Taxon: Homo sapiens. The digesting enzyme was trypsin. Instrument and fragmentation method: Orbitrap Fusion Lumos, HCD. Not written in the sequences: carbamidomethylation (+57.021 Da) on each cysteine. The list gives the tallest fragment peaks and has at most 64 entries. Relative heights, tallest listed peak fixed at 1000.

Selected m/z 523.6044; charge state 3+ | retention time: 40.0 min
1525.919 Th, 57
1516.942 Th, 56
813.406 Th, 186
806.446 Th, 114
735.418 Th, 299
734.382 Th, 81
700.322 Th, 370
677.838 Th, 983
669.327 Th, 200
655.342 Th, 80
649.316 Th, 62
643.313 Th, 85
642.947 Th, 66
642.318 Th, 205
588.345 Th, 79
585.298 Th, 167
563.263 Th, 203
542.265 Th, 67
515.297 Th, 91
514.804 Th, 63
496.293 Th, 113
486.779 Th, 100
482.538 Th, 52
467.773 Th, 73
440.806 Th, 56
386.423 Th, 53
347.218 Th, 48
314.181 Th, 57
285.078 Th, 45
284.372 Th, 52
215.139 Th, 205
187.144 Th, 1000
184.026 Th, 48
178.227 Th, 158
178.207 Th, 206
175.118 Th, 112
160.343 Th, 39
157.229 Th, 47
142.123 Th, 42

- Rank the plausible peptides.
  #1 TLANNK(gg)LHQMER: 0.99

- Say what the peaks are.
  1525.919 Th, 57 n/a
1516.942 Th, 56 n/a
813.406 Th, 186 y6
806.446 Th, 114 n/a
735.418 Th, 299 n/a
734.382 Th, 81 y11²⁺
700.322 Th, 370 y5
677.838 Th, 983 y10²⁺
669.327 Th, 200 y10-NH3²⁺
655.342 Th, 80 n/a
649.316 Th, 62 n/a
643.313 Th, 85 n/a
642.947 Th, 66 n/a
642.318 Th, 205 y9²⁺
588.345 Th, 79 n/a
585.298 Th, 167 y8²⁺
563.263 Th, 203 y4
542.265 Th, 67 n/a
515.297 Th, 91 n/a
514.804 Th, 63 n/a
496.293 Th, 113 n/a
486.779 Th, 100 n/a
482.538 Th, 52 n/a
467.773 Th, 73 n/a
440.806 Th, 56 n/a
386.423 Th, 53 n/a
347.218 Th, 48 n/a
314.181 Th, 57 n/a
285.078 Th, 45 n/a
284.372 Th, 52 n/a
215.139 Th, 205 b2
187.144 Th, 1000 a2
184.026 Th, 48 n/a
178.227 Th, 158 n/a
178.207 Th, 206 n/a
175.118 Th, 112 y1
160.343 Th, 39 n/a
157.229 Th, 47 n/a
142.123 Th, 42 n/a